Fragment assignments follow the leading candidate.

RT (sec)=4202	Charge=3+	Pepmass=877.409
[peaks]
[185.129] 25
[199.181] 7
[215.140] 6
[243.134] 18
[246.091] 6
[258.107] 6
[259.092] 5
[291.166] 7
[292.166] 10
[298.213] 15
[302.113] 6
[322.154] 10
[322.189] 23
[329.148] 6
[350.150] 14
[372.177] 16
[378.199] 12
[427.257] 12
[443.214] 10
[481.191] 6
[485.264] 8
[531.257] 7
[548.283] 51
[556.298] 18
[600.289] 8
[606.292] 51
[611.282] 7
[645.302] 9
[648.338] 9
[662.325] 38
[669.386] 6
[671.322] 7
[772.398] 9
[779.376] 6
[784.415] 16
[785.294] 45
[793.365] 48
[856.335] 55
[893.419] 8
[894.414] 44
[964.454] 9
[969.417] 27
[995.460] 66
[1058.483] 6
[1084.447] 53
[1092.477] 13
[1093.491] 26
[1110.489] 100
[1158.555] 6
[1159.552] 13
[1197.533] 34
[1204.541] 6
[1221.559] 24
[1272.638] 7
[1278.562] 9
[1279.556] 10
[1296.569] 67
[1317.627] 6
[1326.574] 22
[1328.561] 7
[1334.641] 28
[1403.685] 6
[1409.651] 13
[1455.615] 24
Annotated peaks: 322.19 [y2 +FR] | 548.28 [y4 +PE] | 662.33 [y5 +N] | 793.37 [y6 +M] | 894.41 [y7 +T] | 995.46 [y8 +T] | 1110.49 [y9 +D] | 1296.57 [y10 +W] | 1409.65 [y11 +L] | 292.17 [b2 +YK] | 648.34 [b6] | 779.38 [b7 +M] | 893.42 [b8 +N] | 964.45 [b9 +A] | 1093.49 [b10 +E] | 1221.56 [b11 +Q] | 611.28 [b11++] | 1334.64 [b12 +L] | 531.26 [y4-NH3] | 645.30 [y5-NH3] | 1092.48 [y9-H2O] | 1278.56 [y10-H2O] | 1204.54 [b11-NH3] | 246.09 [int. MN] | 258.11 [int. EQ] | 302.11 [int. WD] | 329.15 [int. AEQ] | 1279.56 [y10-H2O 13C]
Proposed peptide: YKGLGEMNAEQLWDTTMNPEFR
Certainty: 0.99
Calculated mass: 2629.1941 Da; Backbone bonds with an ion: 15 of 21; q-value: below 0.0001

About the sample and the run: The material is from Maribacter sp. MAR_2009_72. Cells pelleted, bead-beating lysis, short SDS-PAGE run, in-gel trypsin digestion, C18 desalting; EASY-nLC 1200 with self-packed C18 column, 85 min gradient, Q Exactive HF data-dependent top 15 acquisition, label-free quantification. Conditions of this sample: strain: MAR_2009_72 (DSM 29384); material: cells; medium: HaHa_100V with 0.3 g/L casamino acids; treatment: galactose; dose: 2 g/L; time: harvest at OD600 0.25. Digestion was done with trypsin. MS/MS on Q Exactive HF, fragmentation by HCD.